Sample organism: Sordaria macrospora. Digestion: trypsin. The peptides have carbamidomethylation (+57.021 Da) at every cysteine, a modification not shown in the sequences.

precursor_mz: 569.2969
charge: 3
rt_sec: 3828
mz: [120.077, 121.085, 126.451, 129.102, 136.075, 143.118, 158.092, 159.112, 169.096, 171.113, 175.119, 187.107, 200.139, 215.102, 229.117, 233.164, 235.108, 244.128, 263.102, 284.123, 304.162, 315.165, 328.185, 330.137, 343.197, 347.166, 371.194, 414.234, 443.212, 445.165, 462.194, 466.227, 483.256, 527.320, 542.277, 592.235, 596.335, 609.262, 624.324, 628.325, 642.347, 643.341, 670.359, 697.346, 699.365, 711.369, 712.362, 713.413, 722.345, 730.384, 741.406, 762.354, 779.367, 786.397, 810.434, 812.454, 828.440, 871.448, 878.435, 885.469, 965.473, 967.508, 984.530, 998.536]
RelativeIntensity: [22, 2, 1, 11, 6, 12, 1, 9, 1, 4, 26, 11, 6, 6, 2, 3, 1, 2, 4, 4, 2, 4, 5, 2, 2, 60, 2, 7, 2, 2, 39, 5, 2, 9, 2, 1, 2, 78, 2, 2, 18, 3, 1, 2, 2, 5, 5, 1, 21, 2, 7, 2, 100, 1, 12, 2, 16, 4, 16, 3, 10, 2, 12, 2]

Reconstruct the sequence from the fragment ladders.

With m/z 569.2969 and charge 3+, the precursor has a neutral mass of 1704.869 Da.

y ladder, starting at 19.018 for water plus a proton, read from the C-terminus:
y1 175.119: +156.101 = R
y3 347.166: +172.047 = possibly D + G (order not shown)
y4 462.194: +115.028 = D
y5 609.262: +147.068 = F
y6 722.345: +113.083 = L/I
y7 779.367: +57.022 = G
y8 878.435: +99.068 = V
y9 965.473: +87.038 = S
Remaining mass between the last y ion and MH+: 740.40 = an open gap

b series read N-terminus first; origin at a proton (1.007):
b2 200.139: +199.132 = possibly A + K (order not shown)
b3 315.165: +115.026 = D
b4 414.234: +99.069 = V
b5 527.320: +113.086 = L/I
b6 642.347: +115.027 = D
b7 741.406: +99.059 = V
b8 828.440: +87.034 = S
b? 984.530: +156.090 = possibly R, or G + V (order not shown)

What the steps support is [199.132]DVLDVSVGLFD[172.047]R; they leave the rest open. Leu and Ile weigh the same, so both are written L.

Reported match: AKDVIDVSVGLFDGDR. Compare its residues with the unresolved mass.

Gap 199.132 -> AK (199.132)
Gap 172.047 -> GD (172.048)
Its calculated mass is 1704.868 Da, and the precursor gives 1704.869.

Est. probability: 0.98
Peak identities:
| m/z | ion |
|---|---|
| 779.367 | y7 |
| 609.262 | y5 |
| 347.166 | y3 |
| 462.194 | y4 |
| 175.119 | y1 |
| 722.345 | y6 |
| 642.347 | b6 |
| 878.435 | y8 |
| 828.440 | b8 |
| 143.118 | internal GL-CO |
| 984.530 | b10 |
| 810.434 | b8-H2O |
| 187.107 | internal VS |
| 965.473 | y9 |
| 159.112 | internal VS-CO |
| 527.320 | b5 |
| 414.234 | b4 |
| 741.406 | b7 |
| 215.102 | internal DV |
| 200.139 | b2 |
| 328.185 | internal DVI |
| 171.113 | internal GL |
| 315.165 | b3 |
| 263.102 | internal FD |
| 244.128 | internal KD |
| 443.212 | internal DVID |
| 967.508 | b10-NH3 |
| 343.197 | internal KDV |
| 229.117 | internal ID |
| 445.165 | y4-NH3 |
| 330.137 | y3-NH3 |
| 592.235 | y5-NH3 |
| 158.092 | y1-NH3 |
| 713.413 | a7 |
| 235.108 | internal FD-CO |
| 169.096 | internal VS-H2O |